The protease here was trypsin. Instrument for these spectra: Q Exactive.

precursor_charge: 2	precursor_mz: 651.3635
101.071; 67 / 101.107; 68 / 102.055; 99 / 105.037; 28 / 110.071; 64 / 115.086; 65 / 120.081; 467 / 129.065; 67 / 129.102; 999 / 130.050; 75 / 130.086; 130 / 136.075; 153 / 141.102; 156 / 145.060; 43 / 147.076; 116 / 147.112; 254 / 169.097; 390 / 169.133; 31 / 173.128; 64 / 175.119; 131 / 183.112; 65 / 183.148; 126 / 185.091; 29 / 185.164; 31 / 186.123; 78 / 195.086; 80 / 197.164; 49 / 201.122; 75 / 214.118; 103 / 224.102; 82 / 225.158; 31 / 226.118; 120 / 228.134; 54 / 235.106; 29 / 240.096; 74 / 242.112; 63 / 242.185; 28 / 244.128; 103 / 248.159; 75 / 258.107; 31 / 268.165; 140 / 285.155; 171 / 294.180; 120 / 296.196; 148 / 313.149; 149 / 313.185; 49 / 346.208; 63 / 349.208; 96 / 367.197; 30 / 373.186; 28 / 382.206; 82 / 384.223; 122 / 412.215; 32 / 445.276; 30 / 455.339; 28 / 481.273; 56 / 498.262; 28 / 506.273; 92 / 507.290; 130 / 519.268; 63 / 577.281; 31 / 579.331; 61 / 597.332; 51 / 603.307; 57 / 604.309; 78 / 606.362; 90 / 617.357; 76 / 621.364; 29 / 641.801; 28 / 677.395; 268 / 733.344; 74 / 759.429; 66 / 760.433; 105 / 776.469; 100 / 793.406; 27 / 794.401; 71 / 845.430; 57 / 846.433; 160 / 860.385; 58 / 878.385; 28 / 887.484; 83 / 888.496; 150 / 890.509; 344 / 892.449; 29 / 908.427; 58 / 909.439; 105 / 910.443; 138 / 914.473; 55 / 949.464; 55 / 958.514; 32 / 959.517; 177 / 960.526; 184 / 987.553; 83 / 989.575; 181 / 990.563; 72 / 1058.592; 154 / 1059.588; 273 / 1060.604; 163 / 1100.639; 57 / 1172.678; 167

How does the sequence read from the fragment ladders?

Precursor record: m/z 651.3635 | charge 2+ | neutral mass 1300.712 Da.

y series from the C-terminal end, starting value H2O + H+ (19.018):
y1 147.112: +128.094 = K
y2 294.180: +147.068 = F
y4 507.290: +213.110 = a gap that may be G + R, or N + V (this step gives no order)
y5 606.362: +99.072 = V
y6 677.395: +71.033 = A
y7 776.469: +99.074 = V
y8 890.509: +114.040 = N
y9 989.575: +99.066 = V
y10 1060.604: +71.029 = A
Final y -> MH+: 241.12 = a gap of unknown composition

b series, reading in from the N-terminus, initial value a proton (1.007):
b2 145.060: +144.053 = a gap that may be G + S (this step gives no order)
b3 242.112: +97.052 = P
b4 313.149: +71.037 = A
b5 412.215: +99.066 = V

From these steps alone: <gap 144.053>PAVNVAV<gap 213.110>FK.

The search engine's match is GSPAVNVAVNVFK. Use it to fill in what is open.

144.053: GS, 144.053 by calculation
213.110: NV, 213.111 by calculation
The whole peptide comes to 1300.714 Da, against 1300.712 measured.

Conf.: firm
Annotated peaks: 147.112 = y1, 294.180 = y2, 507.290 = y4, 606.362 = y5, 677.395 = y6, 776.469 = y7, 890.509 = y8, 989.575 = y9, 1060.604 = y10, 579.331 = y11^2+, 145.060 = b2, 242.112 = b3, 313.149 = b4, 412.215 = b5, 129.102 = y1-18, 130.086 = y1-17, 759.429 = y7-17, 224.102 = b3-18, 892.449 = b10-17, 214.118 = a3, 285.155 = a4, 384.223 = a5, 268.165 = PAV internal, 313.185 = VNV internal, 382.206 = PAVN internal, 481.273 = PAVNV internal, 101.107 = immonium K, 120.081 = immonium F